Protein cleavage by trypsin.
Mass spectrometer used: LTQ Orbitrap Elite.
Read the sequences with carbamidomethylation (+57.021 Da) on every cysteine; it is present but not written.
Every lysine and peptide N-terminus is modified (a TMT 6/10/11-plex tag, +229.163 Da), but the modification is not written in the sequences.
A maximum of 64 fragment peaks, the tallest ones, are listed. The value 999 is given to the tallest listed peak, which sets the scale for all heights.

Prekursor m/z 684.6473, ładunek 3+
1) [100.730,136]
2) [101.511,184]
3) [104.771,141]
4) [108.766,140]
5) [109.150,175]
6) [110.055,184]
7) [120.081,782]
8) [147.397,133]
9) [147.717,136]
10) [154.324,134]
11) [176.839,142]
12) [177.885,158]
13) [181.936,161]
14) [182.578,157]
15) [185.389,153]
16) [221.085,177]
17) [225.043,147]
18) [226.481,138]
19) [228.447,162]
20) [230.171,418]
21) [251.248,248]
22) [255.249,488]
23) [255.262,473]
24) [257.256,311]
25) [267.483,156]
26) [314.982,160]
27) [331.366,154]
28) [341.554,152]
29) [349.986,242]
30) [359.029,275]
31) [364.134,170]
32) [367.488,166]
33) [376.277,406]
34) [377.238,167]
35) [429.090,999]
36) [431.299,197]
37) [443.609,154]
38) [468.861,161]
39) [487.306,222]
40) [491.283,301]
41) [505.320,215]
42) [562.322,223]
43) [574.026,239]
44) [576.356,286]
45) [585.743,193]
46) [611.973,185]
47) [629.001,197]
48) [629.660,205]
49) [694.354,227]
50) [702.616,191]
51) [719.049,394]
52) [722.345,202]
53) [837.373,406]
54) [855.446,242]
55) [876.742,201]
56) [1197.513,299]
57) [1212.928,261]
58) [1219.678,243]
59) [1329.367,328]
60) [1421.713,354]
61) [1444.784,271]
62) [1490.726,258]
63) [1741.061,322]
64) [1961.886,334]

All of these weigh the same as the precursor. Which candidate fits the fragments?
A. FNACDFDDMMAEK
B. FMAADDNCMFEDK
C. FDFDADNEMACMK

A fits best. Ion matches (b and y): 8 for A, 2 for B and 2 for C.

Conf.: almost certain, 99%
Annotation: 376.277 -> y1 | 505.320 -> y2 | 576.356 -> y3 | 377.238 -> b1 | 491.283 -> b2 | 562.322 -> b3 | 722.345 -> b4 | 837.373 -> b5 | 487.306 -> y2-H2O | 694.354 -> a4 | 120.081 -> F immonium | 230.171 -> cleaved tag